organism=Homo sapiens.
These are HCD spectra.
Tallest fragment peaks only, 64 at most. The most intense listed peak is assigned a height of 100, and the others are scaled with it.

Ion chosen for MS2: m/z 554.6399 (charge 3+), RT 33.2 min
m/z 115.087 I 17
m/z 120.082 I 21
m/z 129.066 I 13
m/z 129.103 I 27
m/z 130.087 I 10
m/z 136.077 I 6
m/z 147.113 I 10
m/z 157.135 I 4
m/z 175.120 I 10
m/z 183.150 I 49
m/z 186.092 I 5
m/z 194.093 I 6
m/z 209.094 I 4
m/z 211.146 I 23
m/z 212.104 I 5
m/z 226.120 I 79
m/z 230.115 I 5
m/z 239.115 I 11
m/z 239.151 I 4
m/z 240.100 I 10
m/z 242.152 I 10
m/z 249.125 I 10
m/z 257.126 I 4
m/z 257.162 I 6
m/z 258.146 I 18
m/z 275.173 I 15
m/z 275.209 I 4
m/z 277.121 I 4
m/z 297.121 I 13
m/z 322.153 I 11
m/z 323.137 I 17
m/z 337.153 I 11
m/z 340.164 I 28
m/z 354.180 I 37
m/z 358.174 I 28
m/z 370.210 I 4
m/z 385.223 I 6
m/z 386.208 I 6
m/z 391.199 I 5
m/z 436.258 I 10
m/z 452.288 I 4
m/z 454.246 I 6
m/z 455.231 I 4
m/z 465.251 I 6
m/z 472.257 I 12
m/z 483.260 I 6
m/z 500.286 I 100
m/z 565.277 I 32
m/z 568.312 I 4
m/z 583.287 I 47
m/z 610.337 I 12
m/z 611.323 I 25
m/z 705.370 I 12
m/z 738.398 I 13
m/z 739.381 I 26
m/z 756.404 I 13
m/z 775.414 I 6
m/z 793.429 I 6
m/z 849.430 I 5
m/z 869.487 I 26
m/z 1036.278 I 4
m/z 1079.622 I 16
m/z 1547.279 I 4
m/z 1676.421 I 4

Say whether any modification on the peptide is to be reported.
Negative.

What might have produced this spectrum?
QTQPQPLLQQPQQK (99%)

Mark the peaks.
y4 500.29, internal QP 226.12, internal PL-CO 183.15, b5 583.29, internal QPQ 354.18, b5-H2O 565.28, b3 358.17, b3-H2O 340.16, y1-H2O 129.10, y6-NH3 739.38, y7 869.49, y5-NH3 611.32, internal PL 211.15, y2-NH3 258.15, y9 1079.62, y2 275.17, y6 756.40, y1 147.11, internal LQ 242.15, internal PQPL 436.26, y1-NH3 130.09, b7-H2O 775.41, y3-NH3 386.21, y3-H2O 385.22, y2-H2O 257.16, y4-NH3 483.26, b7 793.43, b2 230.12, b2-H2O 212.10, internal QPLL 452.29, internal LQQ 370.21, internal QQ 257.13, b4 455.23

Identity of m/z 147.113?
m/z: 147.113 | Ion: y1 | Description: the last residue (K), charge 1+

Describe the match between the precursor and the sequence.
That is an error of +4.9 ppm, since the calculated m/z is 554.6372.